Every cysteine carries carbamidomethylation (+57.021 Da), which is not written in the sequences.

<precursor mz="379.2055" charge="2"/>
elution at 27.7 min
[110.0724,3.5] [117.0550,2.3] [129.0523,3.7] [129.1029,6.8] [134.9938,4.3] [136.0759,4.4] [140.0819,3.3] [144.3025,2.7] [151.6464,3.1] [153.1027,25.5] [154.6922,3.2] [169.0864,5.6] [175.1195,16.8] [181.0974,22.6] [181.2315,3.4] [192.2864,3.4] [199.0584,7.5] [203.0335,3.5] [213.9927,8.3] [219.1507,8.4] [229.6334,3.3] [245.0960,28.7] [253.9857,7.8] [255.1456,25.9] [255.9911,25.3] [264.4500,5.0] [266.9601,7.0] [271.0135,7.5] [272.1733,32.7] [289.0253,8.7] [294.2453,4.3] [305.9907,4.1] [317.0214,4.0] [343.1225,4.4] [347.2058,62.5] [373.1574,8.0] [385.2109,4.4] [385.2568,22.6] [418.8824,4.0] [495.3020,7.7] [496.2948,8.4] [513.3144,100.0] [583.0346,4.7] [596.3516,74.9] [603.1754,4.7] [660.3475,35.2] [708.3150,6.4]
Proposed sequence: PM[+15.9949]QLPR (0.99)
Molecular formula: C32H56N10O9S | Explained intensity: 68% | Backbone bonds with an ion: 5 of 5 | Protein's organism: Homo sapiens | Stretches of unproven order: none
Peak annotations: 175.1195 -> y1+, 181.0974 -> b2-CH4SO+, 245.0960 -> b2+, 255.1456 -> y2-NH3+, 272.1733 -> y2+, 347.2058 -> prec-CH4SO++, 373.1574 -> b3+, 385.2568 -> y3+, 495.3020 -> y4-H2O+, 496.2948 -> y4-NH3+, 513.3144 -> y4+, 596.3516 -> y5-CH4SO+, 660.3475 -> y5+

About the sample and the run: Biological source: Homo sapiens. The protease here was trypsin. Fragmentation technique: HCD.